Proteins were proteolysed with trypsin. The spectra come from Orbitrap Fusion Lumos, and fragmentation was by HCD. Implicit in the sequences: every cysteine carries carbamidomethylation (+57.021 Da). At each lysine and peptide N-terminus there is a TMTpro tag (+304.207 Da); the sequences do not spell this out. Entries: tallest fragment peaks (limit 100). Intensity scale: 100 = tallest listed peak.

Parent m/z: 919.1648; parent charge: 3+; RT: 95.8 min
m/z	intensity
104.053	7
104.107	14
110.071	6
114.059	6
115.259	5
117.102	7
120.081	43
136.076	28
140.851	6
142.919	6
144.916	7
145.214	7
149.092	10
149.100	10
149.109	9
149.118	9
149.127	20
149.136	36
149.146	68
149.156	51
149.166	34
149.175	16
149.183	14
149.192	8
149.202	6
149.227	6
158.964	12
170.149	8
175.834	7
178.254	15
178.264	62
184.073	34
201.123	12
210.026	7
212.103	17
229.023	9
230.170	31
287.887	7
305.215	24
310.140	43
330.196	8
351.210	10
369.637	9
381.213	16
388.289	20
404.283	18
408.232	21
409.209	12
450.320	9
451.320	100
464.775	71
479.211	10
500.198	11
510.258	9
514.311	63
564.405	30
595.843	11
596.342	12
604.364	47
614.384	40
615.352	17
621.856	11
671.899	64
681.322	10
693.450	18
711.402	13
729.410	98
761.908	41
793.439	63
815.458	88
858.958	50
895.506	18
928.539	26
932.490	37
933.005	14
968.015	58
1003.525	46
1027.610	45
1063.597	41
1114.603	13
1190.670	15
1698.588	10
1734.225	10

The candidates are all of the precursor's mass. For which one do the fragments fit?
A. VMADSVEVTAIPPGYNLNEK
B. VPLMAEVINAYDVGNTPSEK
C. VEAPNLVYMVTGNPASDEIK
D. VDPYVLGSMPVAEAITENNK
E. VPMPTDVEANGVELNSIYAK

VEAPNLVYMVTGNPASDEIK, listed as C.

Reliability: 99%
Peak labels:
* 104.05 = imm. M
* 136.08 = imm. Y
* 305.22 = whole tag
* 404.28 = b1
* 451.32 = y1
* 500.20 = int(PASDE)
* 564.41 = y2
* 604.36 = b3
* 693.45 = y3
* 815.46 = b5
* 895.51 = y5
* 928.54 = b6
* 1027.61 = b7
* 1063.60 = y7
* 1190.67 = b8